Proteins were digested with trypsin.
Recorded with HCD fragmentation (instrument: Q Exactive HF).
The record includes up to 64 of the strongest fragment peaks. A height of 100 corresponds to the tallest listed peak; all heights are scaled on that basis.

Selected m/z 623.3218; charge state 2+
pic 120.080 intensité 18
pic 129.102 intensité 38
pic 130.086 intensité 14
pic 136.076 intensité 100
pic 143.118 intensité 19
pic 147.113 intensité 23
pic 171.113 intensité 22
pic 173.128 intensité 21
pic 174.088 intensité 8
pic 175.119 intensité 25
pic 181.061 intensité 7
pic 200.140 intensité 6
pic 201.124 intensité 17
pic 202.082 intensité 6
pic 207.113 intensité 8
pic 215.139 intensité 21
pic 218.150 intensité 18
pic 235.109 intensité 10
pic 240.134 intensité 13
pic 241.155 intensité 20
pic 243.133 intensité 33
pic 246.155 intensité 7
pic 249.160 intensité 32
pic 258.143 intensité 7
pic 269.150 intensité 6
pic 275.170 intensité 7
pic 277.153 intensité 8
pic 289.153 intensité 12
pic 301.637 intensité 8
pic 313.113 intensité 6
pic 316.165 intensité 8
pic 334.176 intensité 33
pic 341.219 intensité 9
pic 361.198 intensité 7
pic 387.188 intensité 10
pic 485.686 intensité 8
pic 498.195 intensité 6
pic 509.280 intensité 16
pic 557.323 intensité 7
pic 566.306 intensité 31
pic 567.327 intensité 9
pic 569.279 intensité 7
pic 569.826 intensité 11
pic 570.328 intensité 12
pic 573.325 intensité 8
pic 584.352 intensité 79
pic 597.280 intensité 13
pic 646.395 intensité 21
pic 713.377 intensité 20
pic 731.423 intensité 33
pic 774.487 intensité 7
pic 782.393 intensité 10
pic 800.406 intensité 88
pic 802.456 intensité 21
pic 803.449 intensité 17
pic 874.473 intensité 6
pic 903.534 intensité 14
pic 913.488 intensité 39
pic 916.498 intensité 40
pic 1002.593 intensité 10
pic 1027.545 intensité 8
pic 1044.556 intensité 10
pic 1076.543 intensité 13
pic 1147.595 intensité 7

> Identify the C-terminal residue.
R = arginine.

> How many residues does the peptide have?
Its length is 11 residues.

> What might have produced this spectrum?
{"NSQNAFPQLAR": "near certain"}

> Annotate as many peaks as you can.
120.080 = F immonium, 174.088 = a_2, 175.119 = y_1, 202.082 = b_2, 246.155 = y_2, 313.113 = b_3-17, 316.165 = internal AFP, 498.195 = b_5-17, 567.327 = y_5-17, 584.352 = y_5, 731.423 = y_6, 802.456 = y_7, 916.498 = y_8, 1044.556 = y_9

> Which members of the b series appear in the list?
b2.

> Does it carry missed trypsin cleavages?
No missed sites.